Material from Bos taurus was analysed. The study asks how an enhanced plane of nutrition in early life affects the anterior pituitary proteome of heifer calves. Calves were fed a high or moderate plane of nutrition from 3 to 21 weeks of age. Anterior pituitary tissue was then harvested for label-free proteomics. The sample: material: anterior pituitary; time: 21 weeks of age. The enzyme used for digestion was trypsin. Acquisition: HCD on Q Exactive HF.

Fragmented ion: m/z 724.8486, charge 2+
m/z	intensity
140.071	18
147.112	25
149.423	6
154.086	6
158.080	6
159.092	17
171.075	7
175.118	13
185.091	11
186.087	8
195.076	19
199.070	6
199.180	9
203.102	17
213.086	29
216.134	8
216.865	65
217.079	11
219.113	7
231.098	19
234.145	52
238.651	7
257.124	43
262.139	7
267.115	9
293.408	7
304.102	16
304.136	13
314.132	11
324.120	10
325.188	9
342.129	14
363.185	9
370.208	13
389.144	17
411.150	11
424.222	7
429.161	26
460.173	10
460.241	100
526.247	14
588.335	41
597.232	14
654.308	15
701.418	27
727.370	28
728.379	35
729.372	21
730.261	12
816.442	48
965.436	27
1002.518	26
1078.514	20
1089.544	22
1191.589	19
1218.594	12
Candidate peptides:
* ETESWDIKPESK [0.99]
PTMs: none | Matched intensity: 51% | Bonds covered: 10 of 11 | Protein's organism: Bos taurus | Observed mass: 1447.683 Da | Residues the ladder does not order: E1-T2
Ions assigned: 147.11 -> y1 +K; 234.15 -> y2 +S; 363.19 -> y3 +E; 460.24 -> y4 +P; 588.34 -> y5 +K; 701.42 -> y6 +I; 816.44 -> y7 +D; 1002.52 -> y8 +W; 1089.54 -> y9 +S; 1218.59 -> y10 +E; 231.10 -> b2 +ET; 216.13 -> y2-H2O; 213.09 -> b2-H2O; 342.13 -> b3-H2O; 429.16 -> b4-H2O; 730.26 -> b6-H2O; 203.10 -> a2; 199.07 -> internal-ES-H2O; 217.08 -> internal-ES; 314.13 -> internal-PES; 389.14 -> internal-SWD; 159.09 -> imm W